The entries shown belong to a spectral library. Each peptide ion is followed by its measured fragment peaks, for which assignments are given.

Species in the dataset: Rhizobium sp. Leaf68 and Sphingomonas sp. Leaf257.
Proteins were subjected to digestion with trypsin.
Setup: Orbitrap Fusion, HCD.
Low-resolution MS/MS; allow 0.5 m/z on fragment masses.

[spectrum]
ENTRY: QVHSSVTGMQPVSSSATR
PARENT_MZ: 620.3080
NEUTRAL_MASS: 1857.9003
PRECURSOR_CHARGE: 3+
|m/z|相対強度 %|帰属|
|:-:|:-:|:-:|
|113.14|3||
|161.10|4||
|169.14|16||
|175.11|4|y1|
|189.08|4||
|197.14|9||
|260.08|5||
|284.13|3||
|347.25|5||
|365.22|4|b3|
|380.58|3||
|381.29|3||
|384.88|2||
|389.88|11|b8-H2O++|
|393.56|3||
|398.65|5||
|399.40|3||
|402.83|28|y8++|
|418.09|3||
|426.36|6||
|434.28|7||
|435.20|3||
|450.41|4||
|455.06|3||
|455.98|3||
|457.91|15|y9-H2O++|
|464.03|6||
|504.17|3||
|510.57|2||
|519.46|4||
|521.31|15|y5|
|522.25|4||
|528.34|2|b10++|
|602.36|3||
|603.35|4||
|608.33|60|y6|
|609.29|12|y6 iso1|
|610.31|3||
|638.34|6|b6|
|707.42|14|y7|
|708.42|5|y7 iso1|
|721.41|5|b7-H2O|
|739.38|5|b7|
|760.42|3||
|761.37|4||
|778.39|15|b8-H2O|
|779.35|11||
|780.34|2||
|786.44|3|y8-H2O|
|787.36|3||
|796.43|29|b8|
|797.42|10|b8 iso1|
|804.48|100|y8|
|805.44|35|y8 iso1|
|806.49|5||
|828.38|3||
|909.44|3|b9-H2O|
|915.50|7|y9-NH3|
|916.44|3|y9-NH3 iso1|
|927.43|10|b9|
|928.37|5|b9 iso1|
|932.46|3|y9|
|1038.39|3||
|1055.52|6|b10|
How sure: near certain, 99%

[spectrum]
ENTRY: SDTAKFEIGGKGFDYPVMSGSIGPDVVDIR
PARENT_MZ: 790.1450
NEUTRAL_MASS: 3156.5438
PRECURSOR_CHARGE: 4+
|m/z|相対強度 %|帰属|
|:-:|:-:|:-:|
|129.09|11||
|136.10|12|imm. Y|
|169.01|7||
|175.14|10|y1|
|185.12|8|b2-H2O|
|197.13|7||
|201.09|6||
|213.19|8||
|214.15|10||
|258.06|8||
|270.13|8|y2-H2O|
|288.23|69|y2|
|289.22|8||
|345.09|9||
|357.19|6|b4-H2O|
|403.27|9|y3|
|407.35|29|y7++|
|435.98|16|y8++|
|502.33|18|y4|
|503.32|8||
|515.29|6||
|526.36|6||
|539.81|6||
|571.99|11|b16+++|
|601.45|22|y5|
|602.45|8|y5 iso1|
|650.37|8|b6|
|671.91|7||
|677.93|6||
|713.70|7||
|716.43|16|y6|
|718.88|12||
|720.00|11||
|725.43|19||
|726.30|7||
|727.55|28|b14++|
|748.30|8||
|779.46|11|b7|
|795.46|8|y7-H2O|
|800.45|7||
|809.09|88|b15++|
|810.04|18||
|813.47|75|y7|
|814.44|28|y7 iso1|
|850.60|7||
|870.51|100|y8|
|871.47|42|y8 iso1|
|872.46|16||
|892.64|26||
|893.59|16||
|897.80|9||
|898.51|6||
|907.19|83|b17++|
|908.05|19||
|909.28|6||
|921.43|6||
|934.62|6||
|972.66|16|b18++|
|983.55|12|y9|
|1016.16|7|b19++|
|1070.60|6|y10|
|1079.28|19|b21-H2O++|
|1080.16|6||
|1088.16|9|b21++|
How sure: near certain, 99%

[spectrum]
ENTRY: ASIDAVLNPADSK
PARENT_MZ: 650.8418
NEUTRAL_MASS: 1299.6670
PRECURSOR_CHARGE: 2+
|m/z|相対強度 %|帰属|
|:-:|:-:|:-:|
|120.07|10||
|136.06|15||
|147.12|9|y1|
|153.05|9||
|159.00|21|b2|
|169.11|27||
|173.07|20||
|175.08|11||
|185.13|10||
|187.15|9||
|201.07|29||
|215.13|10||
|217.09|22|y2-NH3|
|229.09|23||
|231.09|36||
|232.07|16||
|234.10|19|y2|
|254.12|22|b3-H2O|
|258.14|9||
|272.17|9|b3|
|286.19|9||
|300.24|13||
|316.27|10|y6++|
|327.12|17||
|349.17|10|y3|
|355.12|15||
|369.12|21|b4-H2O|
|371.17|16||
|380.44|9||
|387.12|24|b4|
|397.21|9||
|398.18|10||
|399.19|12||
|426.13|10||
|440.25|17|b5-H2O|
|441.23|11||
|458.24|11|b5|
|468.24|14||
|476.99|10||
|517.30|74|y5|
|518.11|14|y5 iso1|
|528.64|49||
|535.28|30||
|536.28|13||
|539.30|13|b6-H2O|
|546.04|10||
|595.54|9||
|607.38|12||
|608.35|9||
|610.36|10||
|614.24|12|y6-NH3|
|631.28|48|y6|
|632.30|11|y6 iso1|
|633.31|11||
|641.81|26|precursor-H2O++|
|744.40|100|y7|
|745.30|18|y7 iso1|
|827.46|20||
|828.47|13||
|843.45|38|y8|
|914.52|24|y9|
|958.47|11||
|1029.54|32|y10|
|1030.57|14|y10 iso1|
How sure: near certain, 99%